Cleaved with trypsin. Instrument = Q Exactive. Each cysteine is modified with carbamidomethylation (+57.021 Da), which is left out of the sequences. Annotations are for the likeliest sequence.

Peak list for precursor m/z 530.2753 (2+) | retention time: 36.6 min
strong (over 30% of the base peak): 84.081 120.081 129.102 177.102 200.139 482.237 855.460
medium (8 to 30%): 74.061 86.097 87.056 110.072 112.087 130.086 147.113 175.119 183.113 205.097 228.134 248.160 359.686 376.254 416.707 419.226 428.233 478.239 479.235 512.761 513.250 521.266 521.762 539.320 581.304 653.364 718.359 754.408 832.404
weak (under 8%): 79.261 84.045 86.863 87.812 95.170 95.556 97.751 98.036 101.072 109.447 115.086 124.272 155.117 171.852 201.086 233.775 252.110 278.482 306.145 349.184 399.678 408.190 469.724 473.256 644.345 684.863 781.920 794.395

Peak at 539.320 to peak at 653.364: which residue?
Here the gap is 114.044, a match for asparagine (N) with its residue mass of 114.043.

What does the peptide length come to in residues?
Peptide length = 9 residues.

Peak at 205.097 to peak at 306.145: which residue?
That is a gap of 101.048, so it matches threonine (T) (residue mass 101.048).

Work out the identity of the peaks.
147.113 (y1 +K) | 248.160 (y2 +T) | 376.254 (y3 +K) | 539.320 (y4 +Y) | 653.364 (y5 +N) | 754.408 (y6 +T) | 855.460 (y7 +T) | 428.233 (y7++) | 205.097 (b2 +GF) | 306.145 (b3 +T) | 129.102 (y1-H2O) | 130.086 (y1-NH3) | 419.226 (y7-H2O++) | 794.395 (b7-H2O) | 177.102 (a2) | 521.266 (p-H2O++) | 521.762 (p-NH3++) | 74.061 (immonium T) | 84.081 (immonium K-NH3) | 87.056 (immonium N) | 120.081 (immonium F)

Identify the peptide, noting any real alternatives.
  GFTTNYKTK: 99%

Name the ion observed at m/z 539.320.
The peak at m/z 539.320 comes from y4, that is, the last 4 residues (YKTK), charge 1+.

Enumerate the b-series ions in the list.
b2 and b3.

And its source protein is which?
Mitochondrial tRNA methylthiotransferase CDK5RAP1 (CDK5RAP1, Q96SZ6, Homo sapiens), residues 340 to 348.